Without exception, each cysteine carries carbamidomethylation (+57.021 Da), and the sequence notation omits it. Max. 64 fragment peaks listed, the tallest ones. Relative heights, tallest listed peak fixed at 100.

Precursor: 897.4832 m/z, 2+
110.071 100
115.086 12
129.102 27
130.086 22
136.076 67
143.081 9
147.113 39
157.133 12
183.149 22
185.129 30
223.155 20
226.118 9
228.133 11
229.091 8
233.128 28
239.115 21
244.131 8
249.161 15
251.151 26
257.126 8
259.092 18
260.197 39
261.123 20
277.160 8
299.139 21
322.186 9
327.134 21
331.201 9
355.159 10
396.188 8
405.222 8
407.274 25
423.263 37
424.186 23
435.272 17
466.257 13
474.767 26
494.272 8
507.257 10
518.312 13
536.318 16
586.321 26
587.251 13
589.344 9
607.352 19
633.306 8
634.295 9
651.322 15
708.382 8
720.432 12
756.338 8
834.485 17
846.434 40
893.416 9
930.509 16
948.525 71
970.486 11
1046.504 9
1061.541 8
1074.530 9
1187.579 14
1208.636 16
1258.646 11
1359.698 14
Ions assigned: {"y1": 147.11, "y2": 260.20, "y3": 423.26, "y4": 586.32, "y6": 846.43, "y8": 1074.53, "y10": 1258.65, "y11": 1359.70, "b2": 185.13, "b4": 435.27, "b5": 536.32, "b6": 607.35, "b7": 720.43, "b8": 834.49, "b9": 948.53, "b9²⁺": 474.77, "b11": 1208.64, "y1-H2O": 129.10, "y1-NH3": 130.09, "b5-H2O": 518.31, "b6-H2O": 589.34, "b9-H2O": 930.51, "b9-NH3²⁺": 466.26, "a2": 157.13, "a4": 407.27, "internal LH-CO": 223.16, "internal LN": 228.13, "internal NN": 229.09, "internal PY-CO": 233.13, "internal HT": 239.12, "internal LH": 251.15, "internal PY": 261.12, "internal YY-CO": 299.14, "internal ALH": 322.19, "internal YY": 327.13, "internal PYY": 424.19, "internal PYYY": 587.25, "immonium H": 110.07, "immonium Y": 136.08}
First choice: IALHTALNNPYYYLK (0.99)
PTMs: none; Chemical formula: C86H128N20O22; Monoisotopic mass: 1792.9512 Da; Explained intensity: 79%; Bonds covered: 11 of 14; Measured neutral mass: 1792.952 Da

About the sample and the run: Recorded for this sample: run type: standard. These are HCD spectra. No biological sample was used; the peptides were synthesised.